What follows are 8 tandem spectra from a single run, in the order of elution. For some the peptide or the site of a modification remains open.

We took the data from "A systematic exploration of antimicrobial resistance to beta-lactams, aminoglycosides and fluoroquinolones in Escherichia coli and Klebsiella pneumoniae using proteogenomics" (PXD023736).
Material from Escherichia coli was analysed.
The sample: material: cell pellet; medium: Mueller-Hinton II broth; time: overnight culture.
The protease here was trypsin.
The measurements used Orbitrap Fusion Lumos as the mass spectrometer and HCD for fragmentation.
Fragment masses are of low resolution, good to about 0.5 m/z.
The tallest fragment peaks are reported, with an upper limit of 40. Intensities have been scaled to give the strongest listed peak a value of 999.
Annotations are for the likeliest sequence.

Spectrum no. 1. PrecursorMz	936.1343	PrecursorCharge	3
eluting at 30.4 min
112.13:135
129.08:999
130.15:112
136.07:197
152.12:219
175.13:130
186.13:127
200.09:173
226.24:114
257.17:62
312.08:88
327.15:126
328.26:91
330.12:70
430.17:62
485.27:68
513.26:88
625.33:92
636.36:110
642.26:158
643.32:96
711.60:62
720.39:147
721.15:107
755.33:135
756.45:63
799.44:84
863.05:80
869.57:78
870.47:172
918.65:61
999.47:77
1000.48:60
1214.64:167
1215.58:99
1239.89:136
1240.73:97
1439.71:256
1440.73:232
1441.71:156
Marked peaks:
immonium Y 136.07
y1 175.13
b2 200.09
b8(2+) 485.27
y5 636.36
y12-H2O(2+) 711.60
y12(2+) 720.39
y6 799.44
y22(3+) 869.57
y7 870.47
y8 999.47
y8 M+1 1000.48
y10 1214.64
y10 M+1 1215.58
y21(2+) 1239.89
y12 1439.71
y12 M+1 1440.73
Shortlist:
1. AKKPDNWEIVGKPQSQEAYGC(cam)MLR as its M+1 isotope (90%)
Explained intensity: 40%
Protein: Glutamate/aspartate import solute-binding protein (gltI, P37902)

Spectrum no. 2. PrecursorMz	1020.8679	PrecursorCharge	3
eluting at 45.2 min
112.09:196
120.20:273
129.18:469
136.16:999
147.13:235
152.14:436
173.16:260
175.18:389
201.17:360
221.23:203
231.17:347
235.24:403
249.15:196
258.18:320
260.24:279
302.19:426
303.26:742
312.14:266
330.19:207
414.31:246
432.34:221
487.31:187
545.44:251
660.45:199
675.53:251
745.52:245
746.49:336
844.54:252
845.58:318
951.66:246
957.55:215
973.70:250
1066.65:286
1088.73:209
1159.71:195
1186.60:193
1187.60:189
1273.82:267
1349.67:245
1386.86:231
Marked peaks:
immonium Y 136.16
y2(2+) 152.14
a2 173.16
y1 175.18
b2 201.17
y2 303.26
y9(2+) 487.31
y6 or b12(2+) 675.53
y7 746.49
y8 845.58
b17(2+) 951.66
y9 973.70
y10 1088.73
y11 1159.71
b11 1186.60
y12 1273.82
b12 1349.67
y13 1386.86
Shortlist:
1. AEYTPHVDTGDYIIVLNADKVAVTGN(deam)KR (90%)
Explained intensity: 51%
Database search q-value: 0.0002
Protein: Large ribosomal subunit protein uL13 (rplM, P0AA12)

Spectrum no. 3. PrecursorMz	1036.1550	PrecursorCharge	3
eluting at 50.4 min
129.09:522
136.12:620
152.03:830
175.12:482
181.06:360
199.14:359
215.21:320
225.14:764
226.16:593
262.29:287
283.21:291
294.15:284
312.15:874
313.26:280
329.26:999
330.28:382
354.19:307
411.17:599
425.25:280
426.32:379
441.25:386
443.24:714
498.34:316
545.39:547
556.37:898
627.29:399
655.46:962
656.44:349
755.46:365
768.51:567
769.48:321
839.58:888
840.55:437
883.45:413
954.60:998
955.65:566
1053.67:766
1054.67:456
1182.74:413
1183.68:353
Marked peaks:
y1 175.12
b2 225.14
y3 329.26
b3 411.17
y4-H2O 425.25
y4 443.24
b4 498.34
y5 556.37
b5 627.29
y6 655.46
y6 M+1 656.44
b6 755.46
y7 768.51
y7 M+1 769.48
y8 839.58
y8 M+1 840.55
b7 883.45
y9 954.60
y9 M+1 955.65
y10 1053.67
y10 M+1 1054.67
y11 1182.74
y11 M+1 1183.68
Shortlist:
1. SHWSEQQQNNDN(deam)GSPTLEVDALVLNPGR (65%)
2. SHWSEQQQNN(deam)DNGSPTLEVDALVLNPGR (10%)
3. SHWSEQQQN(deam)NDNGSPTLEVDALVLNPGR (10%)
Protein: Transcriptional regulatory protein CpxR (cpxR, P0AE89)

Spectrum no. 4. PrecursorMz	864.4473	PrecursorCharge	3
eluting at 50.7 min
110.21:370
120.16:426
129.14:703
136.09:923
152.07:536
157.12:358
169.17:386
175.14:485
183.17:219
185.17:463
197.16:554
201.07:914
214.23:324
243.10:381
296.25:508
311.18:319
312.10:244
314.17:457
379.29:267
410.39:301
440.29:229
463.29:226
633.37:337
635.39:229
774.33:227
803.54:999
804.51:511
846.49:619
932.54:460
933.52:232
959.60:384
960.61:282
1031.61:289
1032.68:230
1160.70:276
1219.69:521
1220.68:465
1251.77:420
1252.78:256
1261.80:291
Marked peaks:
immonium H 110.21
immonium F 120.16
immonium Y 136.09
y1-H2O 157.12
y1 175.14
b3 379.29
y5 635.39
y7 803.54
y7 M+1 804.51
y8 932.54
y8 M+1 933.52
y9 1031.61
y9 M+1 1032.68
y10 1160.70
y11 1261.80
Shortlist:
1. HKIPTAEYQNFTEVEPALAYLR as its M+1 isotope (70%)
2. HKIPTAEYQN(deam)FTEVEPALAYLR (10%)
3. none of these (20%)
Protein: Phosphoribosylamine--glycine ligase (purD, P15640)

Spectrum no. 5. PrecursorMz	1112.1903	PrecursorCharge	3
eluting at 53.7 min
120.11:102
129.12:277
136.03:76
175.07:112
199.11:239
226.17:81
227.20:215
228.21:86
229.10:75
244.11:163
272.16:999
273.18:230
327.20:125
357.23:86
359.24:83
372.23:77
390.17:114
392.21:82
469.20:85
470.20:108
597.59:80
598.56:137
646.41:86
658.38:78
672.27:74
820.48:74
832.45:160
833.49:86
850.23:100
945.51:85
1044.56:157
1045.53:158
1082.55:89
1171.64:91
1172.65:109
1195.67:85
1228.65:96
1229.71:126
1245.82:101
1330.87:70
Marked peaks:
immonium F 120.11
immonium Y 136.03
y1 175.07
b2 227.20
y3-NH3 272.16
y4-H2O 372.23
y4 390.17
b4 470.20
y6 646.41
b14(2+) 820.48
y7 832.45
y7 M+1 833.49
y8 945.51
b18-H2O(2+) 1044.56
y10 1171.64
y11 1228.65
Shortlist:
1. LLDQFNNPDNPYAHYTTTGPEIWQQTGGR as its M+1 isotope (25%)
2. LLDQFNNPDN(deam)PYAHYTTTGPEIWQQTGGR (25%)
3. LLDQFN(deam)NPDNPYAHYTTTGPEIWQQTGGR (15%)
4. LLDQFNN(deam)PDNPYAHYTTTGPEIWQQTGGR (10%)
5. none of these (25%)

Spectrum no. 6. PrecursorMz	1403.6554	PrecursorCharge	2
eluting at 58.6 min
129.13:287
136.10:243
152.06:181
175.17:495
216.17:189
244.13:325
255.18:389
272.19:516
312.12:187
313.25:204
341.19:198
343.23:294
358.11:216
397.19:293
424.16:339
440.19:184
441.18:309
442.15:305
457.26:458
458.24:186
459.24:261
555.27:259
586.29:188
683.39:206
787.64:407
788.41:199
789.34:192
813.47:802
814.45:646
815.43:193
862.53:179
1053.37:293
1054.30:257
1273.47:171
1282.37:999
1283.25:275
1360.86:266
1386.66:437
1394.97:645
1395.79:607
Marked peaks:
y1 175.17
a2 216.17
b2 244.13
y2-NH3 255.18
y2 272.19
b3-NH3 341.19
y3 343.23
b3 358.11
y4-NH3 440.19
b4-H2O 441.18
y4 457.26
y4 M+1 458.24
b4 459.24
b5-NH3 555.27
y5 586.29
y6-NH3 or b6-H2O 683.39
y13(2+) 787.64
y7 813.47
y18(2+) or b18(2+) 1053.37
Shortlist:
1. QDNTIEMASLESC(cam)IREDLNENAPR as its M+1 isotope (85%)
2. none of these (15%)
Explained intensity: 46%
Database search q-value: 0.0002
Protein: Glutamine--tRNA ligase (glnS, Q8X9H8)

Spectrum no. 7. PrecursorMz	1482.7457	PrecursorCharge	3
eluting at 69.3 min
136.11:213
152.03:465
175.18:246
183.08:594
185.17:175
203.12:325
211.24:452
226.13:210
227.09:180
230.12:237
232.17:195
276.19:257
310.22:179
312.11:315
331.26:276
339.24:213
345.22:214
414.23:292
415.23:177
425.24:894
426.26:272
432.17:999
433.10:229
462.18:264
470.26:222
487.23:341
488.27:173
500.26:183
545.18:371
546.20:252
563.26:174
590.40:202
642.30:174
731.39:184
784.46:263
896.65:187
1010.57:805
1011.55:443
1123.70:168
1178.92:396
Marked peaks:
y1 175.18
b2-H2O 185.17
b2 203.12
y2 276.19
b4-H2O 414.23
b4 432.17
b4 M+1 433.10
y4 462.18
b5-H2O 545.18
b5 563.26
y5 590.40
b6-H2O 642.30
y7 784.46
y9 1010.57
y9 M+1 1011.55
y10 1123.70
y21(2+) 1178.92
Shortlist:
1. TTNDMPIVDPQGFDALNLFPLQINPHFTNALPEGHKGETR as its M+1 isotope (60%)
2. TTNDMPIVDPQGFDALNLFPLQINPHFTN(deam)ALPEGHKGETR (20%)
3. none of these (20%)

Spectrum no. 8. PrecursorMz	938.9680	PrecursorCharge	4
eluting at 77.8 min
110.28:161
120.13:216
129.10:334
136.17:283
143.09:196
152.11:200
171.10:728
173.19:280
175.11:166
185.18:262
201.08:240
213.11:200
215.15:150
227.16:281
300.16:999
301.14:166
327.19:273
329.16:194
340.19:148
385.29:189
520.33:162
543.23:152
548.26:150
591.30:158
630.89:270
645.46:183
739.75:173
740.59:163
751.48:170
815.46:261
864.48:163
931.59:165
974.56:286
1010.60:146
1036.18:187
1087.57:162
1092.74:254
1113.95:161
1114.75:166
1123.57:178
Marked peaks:
immonium H 110.28
immonium F 120.13
y1-H2O 129.10
a2 143.09
b2 171.10
b3 300.16
a4 385.29
y4 520.33
y5 591.30
y19(3+) 739.75
y7 815.46
y16(2+) or y24(3+) 931.59
y29(3+) 1113.95
Shortlist:
1. VAEIPELHAVSEFIHFAC(cam)TSEDINNLSHALM(ox)LK as its M+1 isotope (80%)
2. none of these (20%)